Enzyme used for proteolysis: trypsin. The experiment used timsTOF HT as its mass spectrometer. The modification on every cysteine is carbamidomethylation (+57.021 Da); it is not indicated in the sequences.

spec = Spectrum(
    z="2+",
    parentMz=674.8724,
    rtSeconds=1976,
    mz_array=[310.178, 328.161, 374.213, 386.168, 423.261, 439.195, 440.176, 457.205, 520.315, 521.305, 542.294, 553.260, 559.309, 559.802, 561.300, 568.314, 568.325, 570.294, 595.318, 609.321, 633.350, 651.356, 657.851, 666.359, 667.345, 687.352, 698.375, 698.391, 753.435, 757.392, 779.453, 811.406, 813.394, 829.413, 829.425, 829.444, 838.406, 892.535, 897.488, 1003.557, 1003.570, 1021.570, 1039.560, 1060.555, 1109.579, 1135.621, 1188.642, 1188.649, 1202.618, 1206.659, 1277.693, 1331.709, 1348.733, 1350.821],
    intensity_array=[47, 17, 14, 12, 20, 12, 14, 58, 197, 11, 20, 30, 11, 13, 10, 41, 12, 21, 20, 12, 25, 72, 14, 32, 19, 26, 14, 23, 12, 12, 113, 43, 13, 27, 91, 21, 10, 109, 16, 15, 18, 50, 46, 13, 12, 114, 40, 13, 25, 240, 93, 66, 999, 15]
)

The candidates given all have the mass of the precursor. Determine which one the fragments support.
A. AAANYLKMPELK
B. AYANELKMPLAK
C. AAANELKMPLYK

Choose C, AAANELKMPLYK. The counts of b and y ions that match are 7 for A, 2 for B and 18 for C.

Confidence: 99%
Interpreted peaks:
310.18  y2
328.16  b4
386.17  internal AANE
423.26  y3
439.20  b5-H2O
440.18  b5-NH3
457.21  b5
520.32  y4
542.29  a6
553.26  b6-NH3
559.31  y9-H2O 2+
559.80  y9-NH3 2+
568.31  y9 2+
570.29  b6
595.32  y10-NH3 2+
651.36  y5
666.36  precursor-NH3 2+
698.39  b7
779.45  y6
811.41  b8-H2O
829.43  b8
892.54  y7
1003.57  y8-H2O
1021.57  y8
1039.56  b10
1135.62  y9
1188.64  y10-H2O
1202.62  b11
1206.66  y10
1277.69  y11
1348.73  precursor